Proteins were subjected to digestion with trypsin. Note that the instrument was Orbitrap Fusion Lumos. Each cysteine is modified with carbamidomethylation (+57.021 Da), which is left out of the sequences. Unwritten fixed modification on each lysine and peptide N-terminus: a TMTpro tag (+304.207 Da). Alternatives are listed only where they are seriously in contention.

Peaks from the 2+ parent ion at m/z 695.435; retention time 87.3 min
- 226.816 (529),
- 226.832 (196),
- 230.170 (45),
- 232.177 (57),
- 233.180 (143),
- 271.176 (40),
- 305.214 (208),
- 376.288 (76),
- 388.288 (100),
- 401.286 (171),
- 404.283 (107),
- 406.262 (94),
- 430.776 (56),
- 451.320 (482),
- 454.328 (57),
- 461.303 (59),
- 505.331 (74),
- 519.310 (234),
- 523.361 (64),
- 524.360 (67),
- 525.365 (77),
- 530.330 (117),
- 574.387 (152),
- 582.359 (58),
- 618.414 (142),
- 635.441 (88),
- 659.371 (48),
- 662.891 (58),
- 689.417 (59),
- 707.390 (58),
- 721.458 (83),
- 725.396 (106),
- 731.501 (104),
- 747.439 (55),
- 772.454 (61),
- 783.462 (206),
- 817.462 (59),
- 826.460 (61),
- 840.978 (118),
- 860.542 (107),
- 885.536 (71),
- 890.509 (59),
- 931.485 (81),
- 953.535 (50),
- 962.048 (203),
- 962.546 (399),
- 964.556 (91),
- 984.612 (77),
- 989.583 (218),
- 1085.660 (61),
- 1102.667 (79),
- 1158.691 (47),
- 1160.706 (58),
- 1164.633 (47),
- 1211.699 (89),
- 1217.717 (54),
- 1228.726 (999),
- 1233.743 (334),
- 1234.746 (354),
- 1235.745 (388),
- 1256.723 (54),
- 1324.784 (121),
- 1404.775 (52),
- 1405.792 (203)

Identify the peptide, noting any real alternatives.
1) TVLIQ(+0.98)ELIR | 99%

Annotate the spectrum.
271.176 y2-NH3
305.214 intact tag
401.286 y3
406.262 b1
505.331 b2
530.330 y4
618.414 b3
659.371 y5
731.501 b4
772.454 y6
860.542 b5
885.536 y7
984.612 y8
989.583 b6
1102.667 b7

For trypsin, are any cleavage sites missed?
There are none.

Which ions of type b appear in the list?
b1, b2, b3, b4, b5, b6 and b7.